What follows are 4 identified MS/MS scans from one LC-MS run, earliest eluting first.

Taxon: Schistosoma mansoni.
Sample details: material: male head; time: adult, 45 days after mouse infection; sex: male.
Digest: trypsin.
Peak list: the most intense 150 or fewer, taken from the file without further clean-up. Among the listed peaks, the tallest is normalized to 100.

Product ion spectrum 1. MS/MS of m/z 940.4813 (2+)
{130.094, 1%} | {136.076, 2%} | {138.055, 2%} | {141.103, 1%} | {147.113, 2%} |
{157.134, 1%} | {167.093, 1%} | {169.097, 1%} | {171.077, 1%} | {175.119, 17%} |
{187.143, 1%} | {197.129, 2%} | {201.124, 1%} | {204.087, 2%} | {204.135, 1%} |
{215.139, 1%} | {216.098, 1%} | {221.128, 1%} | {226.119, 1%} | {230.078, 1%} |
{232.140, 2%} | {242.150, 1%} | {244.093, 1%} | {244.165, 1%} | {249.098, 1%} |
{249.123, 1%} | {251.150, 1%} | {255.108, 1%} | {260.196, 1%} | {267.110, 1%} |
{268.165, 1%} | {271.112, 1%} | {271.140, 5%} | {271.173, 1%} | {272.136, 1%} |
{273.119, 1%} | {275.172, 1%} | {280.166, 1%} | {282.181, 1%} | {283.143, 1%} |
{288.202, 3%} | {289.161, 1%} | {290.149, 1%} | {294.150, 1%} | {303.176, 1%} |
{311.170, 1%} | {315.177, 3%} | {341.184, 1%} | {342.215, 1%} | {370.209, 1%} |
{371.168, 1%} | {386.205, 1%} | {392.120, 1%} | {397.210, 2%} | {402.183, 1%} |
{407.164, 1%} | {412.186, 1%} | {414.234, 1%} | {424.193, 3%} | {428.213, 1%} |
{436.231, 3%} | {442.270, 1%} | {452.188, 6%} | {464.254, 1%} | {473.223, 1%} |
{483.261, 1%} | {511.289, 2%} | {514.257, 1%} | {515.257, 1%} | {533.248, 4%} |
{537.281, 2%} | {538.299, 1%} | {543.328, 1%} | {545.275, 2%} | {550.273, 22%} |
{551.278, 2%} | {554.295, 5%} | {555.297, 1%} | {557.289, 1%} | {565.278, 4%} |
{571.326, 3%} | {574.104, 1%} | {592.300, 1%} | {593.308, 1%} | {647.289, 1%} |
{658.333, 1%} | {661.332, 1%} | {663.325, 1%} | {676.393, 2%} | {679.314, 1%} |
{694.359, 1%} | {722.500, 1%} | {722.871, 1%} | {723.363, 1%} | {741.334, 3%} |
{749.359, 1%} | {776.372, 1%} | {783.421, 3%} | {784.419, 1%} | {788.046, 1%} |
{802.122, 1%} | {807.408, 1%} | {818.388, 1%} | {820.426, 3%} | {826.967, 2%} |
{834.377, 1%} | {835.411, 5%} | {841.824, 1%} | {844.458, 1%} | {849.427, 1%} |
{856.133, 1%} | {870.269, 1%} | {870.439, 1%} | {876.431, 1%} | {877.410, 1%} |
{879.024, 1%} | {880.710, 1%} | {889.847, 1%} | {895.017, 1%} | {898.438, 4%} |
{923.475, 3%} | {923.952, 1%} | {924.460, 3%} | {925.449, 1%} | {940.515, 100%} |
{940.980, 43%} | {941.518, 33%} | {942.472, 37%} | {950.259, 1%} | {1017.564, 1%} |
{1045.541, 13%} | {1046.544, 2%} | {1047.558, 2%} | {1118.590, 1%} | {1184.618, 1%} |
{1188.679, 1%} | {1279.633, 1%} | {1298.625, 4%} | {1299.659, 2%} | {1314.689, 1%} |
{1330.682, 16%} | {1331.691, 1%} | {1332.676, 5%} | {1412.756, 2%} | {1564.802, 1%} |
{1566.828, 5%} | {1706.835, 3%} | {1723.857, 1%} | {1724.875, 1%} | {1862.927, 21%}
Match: ANEHLNRPLAVDNFNR [very high]
Fragment assignments: 175.119 is y1 | 272.136 is y2-NH3 | 282.181 is int(PLA) | 289.161 is y2 | 424.193 is a4 | 436.231 is y3 | 452.188 is b4 | 533.248 is y4-NH3 | 537.281 is a5 | 550.273 is y4 | 551.278 is y4 iso1 | 565.278 is b5 | 647.289 is y5-H2O | 679.314 is b6 | 722.871 is b13^2+ | 783.421 is y13^2+ | 818.388 is b7-NH3 | 835.411 is b7 | 1017.564 is a9 | 1045.541 is b9 | 1046.544 is b9 iso1 | 1184.618 is y10-NH3 | 1330.682 is b12 | 1331.691 is b12 iso1

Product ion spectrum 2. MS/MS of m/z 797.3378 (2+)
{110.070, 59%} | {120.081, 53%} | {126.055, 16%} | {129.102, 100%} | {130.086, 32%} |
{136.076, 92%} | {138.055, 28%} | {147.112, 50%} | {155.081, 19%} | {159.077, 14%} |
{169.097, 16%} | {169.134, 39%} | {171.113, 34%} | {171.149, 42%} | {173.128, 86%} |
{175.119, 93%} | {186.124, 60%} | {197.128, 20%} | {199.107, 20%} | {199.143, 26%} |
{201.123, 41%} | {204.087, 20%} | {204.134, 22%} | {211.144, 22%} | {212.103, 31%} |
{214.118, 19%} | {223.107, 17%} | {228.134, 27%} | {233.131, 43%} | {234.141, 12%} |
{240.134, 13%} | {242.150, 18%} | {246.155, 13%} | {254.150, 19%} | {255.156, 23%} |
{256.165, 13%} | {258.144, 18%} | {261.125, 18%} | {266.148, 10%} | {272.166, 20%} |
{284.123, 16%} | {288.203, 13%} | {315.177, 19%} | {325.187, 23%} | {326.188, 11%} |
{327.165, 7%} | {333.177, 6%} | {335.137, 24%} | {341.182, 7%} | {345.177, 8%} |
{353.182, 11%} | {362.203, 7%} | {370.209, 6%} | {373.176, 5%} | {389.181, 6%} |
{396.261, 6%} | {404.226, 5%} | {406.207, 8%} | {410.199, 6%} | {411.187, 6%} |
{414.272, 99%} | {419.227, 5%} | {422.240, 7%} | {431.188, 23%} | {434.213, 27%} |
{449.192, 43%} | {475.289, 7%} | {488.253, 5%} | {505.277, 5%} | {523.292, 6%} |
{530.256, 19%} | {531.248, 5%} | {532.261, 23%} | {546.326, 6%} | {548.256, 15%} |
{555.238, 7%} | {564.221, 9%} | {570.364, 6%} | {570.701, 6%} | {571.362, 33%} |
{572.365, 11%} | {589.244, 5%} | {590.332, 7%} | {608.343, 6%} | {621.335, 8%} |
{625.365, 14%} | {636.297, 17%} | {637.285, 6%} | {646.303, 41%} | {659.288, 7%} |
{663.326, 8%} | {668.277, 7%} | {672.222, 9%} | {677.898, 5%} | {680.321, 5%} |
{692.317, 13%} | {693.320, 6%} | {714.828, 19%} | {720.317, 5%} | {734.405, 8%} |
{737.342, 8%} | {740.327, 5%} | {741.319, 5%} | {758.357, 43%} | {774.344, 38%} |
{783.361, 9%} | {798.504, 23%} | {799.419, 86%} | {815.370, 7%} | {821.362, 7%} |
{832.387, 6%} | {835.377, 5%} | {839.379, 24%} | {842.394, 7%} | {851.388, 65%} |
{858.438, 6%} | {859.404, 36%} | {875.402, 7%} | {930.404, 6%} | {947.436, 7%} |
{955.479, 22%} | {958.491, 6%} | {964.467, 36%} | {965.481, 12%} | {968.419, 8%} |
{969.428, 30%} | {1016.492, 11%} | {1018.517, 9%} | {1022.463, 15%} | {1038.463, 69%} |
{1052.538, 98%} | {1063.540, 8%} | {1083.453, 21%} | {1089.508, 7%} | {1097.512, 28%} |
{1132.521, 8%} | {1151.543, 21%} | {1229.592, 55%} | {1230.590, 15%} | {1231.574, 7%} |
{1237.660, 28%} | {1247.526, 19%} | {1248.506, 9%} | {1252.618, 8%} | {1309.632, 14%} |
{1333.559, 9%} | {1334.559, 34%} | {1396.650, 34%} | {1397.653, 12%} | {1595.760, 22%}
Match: M(ox)ISYDEFKDNC(cam)R [very high]
Fragment assignments: 120.081 is immonium F | 136.076 is immonium Y | 175.119 is y1 | 197.128 is b2-CH4SO | 233.131 is a2 | 261.125 is b2 | 411.187 is y6-H2O^2+ | 449.192 is y3 | 564.221 is y4 | 692.317 is y5 | 693.320 is y5 iso1 | 714.828 is y11-H2O^2+ | 821.362 is y6-H2O | 839.379 is y6 | 968.419 is y7 | 1083.453 is y8 | 1333.559 is y10

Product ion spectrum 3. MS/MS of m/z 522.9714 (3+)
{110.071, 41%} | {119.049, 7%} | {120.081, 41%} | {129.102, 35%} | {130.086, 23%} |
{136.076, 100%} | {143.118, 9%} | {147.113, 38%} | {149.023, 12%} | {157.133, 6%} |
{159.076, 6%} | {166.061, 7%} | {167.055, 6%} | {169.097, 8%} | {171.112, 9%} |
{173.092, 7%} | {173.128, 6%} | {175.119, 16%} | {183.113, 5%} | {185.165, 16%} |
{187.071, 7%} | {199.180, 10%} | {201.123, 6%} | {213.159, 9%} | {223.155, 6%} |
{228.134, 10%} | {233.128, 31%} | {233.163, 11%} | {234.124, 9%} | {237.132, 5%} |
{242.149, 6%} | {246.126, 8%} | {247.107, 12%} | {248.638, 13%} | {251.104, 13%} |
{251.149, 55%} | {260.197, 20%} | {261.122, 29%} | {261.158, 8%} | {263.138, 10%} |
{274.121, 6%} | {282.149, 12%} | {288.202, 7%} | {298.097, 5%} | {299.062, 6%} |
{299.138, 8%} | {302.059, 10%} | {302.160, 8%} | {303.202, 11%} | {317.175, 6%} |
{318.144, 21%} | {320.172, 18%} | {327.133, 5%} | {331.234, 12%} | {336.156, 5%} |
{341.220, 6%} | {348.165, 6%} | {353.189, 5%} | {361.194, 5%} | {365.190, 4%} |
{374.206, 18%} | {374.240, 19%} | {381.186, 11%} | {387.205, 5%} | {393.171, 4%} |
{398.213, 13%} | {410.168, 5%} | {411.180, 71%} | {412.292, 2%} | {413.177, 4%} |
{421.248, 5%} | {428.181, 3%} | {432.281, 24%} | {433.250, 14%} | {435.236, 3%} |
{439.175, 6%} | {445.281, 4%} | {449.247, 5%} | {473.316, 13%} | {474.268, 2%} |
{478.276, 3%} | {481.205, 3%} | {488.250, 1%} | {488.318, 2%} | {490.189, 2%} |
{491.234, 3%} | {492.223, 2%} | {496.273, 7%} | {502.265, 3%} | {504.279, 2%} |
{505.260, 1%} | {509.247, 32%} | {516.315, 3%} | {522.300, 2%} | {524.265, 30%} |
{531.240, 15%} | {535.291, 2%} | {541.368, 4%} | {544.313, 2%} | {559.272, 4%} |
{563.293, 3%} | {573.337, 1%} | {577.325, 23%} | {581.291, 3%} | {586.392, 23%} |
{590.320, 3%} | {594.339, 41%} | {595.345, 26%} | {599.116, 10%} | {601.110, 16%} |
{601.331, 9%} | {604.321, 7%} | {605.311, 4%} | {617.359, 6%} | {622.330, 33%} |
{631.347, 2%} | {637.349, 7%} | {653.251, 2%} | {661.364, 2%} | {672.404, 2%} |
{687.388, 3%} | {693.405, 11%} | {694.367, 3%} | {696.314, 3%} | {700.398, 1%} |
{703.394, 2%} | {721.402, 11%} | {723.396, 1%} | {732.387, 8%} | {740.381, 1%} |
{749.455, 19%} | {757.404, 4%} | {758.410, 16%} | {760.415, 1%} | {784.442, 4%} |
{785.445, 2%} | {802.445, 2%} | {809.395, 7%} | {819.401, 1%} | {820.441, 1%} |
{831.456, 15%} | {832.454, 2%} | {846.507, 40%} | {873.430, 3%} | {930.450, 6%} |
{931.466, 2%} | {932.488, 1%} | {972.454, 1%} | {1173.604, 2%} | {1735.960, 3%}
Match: GSVHQLVPYLVAGVK [very high]
Fragment assignments: 110.071 is immonium H | 129.102 is y1-H2O | 130.086 is y1-NH3 | 136.076 is immonium Y | 147.113 is y1 | 228.134 is int(VAG) | 303.202 is y3 | 341.220 is int(QLV) | 365.190 is int(VHQ) | 374.206 is int(PYL) | 374.240 is y4 | 381.186 is b4 | 478.276 is int(VHQL) | 491.234 is b5-H2O | 492.223 is b5-NH3 | 509.247 is b5 | 544.313 is int(PYLVA) | 586.392 is y6 | 594.339 is a6 | 601.331 is int(PYLVAG) | 604.321 is b6-H2O | 622.330 is b6 | 661.364 is b13^2+ | 693.405 is a7 | 703.394 is b7-H2O | 721.402 is b7 | 749.455 is y7 | 846.507 is y8
Looks chimeric with: LHC(cam)LLGDYYTAIK, charge 3, m/z 522.94; its peaks: 251.149 is b2 | 260.197 is y2 | 331.234 is y3 | 411.180 is b3 | 432.281 is y4 | 524.265 is b4 | 595.345 is y5 | 637.349 is b5 | 694.367 is b6 | 758.410 is y6 | 809.395 is b7 | 873.430 is y7 | 930.450 is y8 | 972.454 is b8

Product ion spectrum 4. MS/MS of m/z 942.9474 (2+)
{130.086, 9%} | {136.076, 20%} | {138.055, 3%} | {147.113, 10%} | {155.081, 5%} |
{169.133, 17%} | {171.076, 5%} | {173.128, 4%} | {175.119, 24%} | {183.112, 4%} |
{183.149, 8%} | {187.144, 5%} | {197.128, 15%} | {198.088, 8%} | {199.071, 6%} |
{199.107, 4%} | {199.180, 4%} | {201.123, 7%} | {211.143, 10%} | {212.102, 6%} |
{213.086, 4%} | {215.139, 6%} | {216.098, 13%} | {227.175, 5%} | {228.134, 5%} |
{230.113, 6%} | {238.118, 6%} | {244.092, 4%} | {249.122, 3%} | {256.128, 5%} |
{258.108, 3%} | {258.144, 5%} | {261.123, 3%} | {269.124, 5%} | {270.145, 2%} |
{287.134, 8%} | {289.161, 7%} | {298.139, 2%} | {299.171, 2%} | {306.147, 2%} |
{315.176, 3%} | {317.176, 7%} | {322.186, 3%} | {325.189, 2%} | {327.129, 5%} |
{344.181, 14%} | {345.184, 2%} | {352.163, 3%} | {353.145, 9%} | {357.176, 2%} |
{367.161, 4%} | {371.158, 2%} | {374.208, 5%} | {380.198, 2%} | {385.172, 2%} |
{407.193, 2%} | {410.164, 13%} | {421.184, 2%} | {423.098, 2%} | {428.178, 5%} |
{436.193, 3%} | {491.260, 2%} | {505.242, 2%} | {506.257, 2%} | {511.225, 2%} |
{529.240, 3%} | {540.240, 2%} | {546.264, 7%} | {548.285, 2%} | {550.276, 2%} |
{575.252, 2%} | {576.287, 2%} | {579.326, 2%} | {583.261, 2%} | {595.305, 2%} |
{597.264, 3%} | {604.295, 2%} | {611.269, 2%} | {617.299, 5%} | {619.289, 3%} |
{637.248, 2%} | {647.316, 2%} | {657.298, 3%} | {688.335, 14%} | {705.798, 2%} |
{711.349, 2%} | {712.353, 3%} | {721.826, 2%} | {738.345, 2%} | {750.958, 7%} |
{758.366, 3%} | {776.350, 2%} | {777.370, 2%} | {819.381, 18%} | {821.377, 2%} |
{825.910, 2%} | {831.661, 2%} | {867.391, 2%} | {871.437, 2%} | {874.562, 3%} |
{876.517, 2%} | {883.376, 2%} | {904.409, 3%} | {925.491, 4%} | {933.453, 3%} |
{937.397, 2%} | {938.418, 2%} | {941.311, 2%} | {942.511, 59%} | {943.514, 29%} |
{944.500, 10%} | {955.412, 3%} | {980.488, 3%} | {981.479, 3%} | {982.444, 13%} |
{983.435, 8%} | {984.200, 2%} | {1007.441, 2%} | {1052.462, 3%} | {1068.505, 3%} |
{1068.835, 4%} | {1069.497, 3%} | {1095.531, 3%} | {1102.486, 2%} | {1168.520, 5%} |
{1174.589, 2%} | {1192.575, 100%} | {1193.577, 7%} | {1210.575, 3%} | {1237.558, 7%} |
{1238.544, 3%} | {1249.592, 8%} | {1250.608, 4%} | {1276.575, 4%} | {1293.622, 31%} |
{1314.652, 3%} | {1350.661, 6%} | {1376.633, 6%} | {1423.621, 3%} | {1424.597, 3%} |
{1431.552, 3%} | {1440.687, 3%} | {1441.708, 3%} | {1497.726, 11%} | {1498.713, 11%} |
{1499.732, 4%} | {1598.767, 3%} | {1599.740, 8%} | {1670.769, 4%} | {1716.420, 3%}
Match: QSATGFTPLYMAAQENR [very high]
Fragment assignments: 136.076 is immonium Y | 175.119 is y1 | 183.149 is int(PL-CO) | 198.088 is b2-H2O | 199.071 is b2-NH3 | 199.107 is int(TP) | 211.143 is int(PL) | 212.102 is int(ATG-H2O) | 216.098 is b2 | 230.113 is int(ATG) | 244.092 is int(EN) | 249.122 is int(FT) | 258.108 is int(QE) | 269.124 is b3-H2O | 287.134 is b3 | 289.161 is y2 | 371.158 is b4-NH3 | 374.208 is int(PLY) | 407.193 is int(TGFT) | 428.178 is b5-NH3 | 529.240 is y4-NH3 | 546.264 is y4 | 575.252 is b6-NH3 | 576.287 is int(PLYMA) | 617.299 is y5 | 647.316 is y11^2+ | 688.335 is y6 | 819.381 is y7 | 982.444 is y8 | 1095.531 is y9 | 1192.575 is y10 | 1193.577 is y10 iso1 | 1293.622 is y11 | 1440.687 is y12 | 1497.726 is y13 | 1598.767 is y14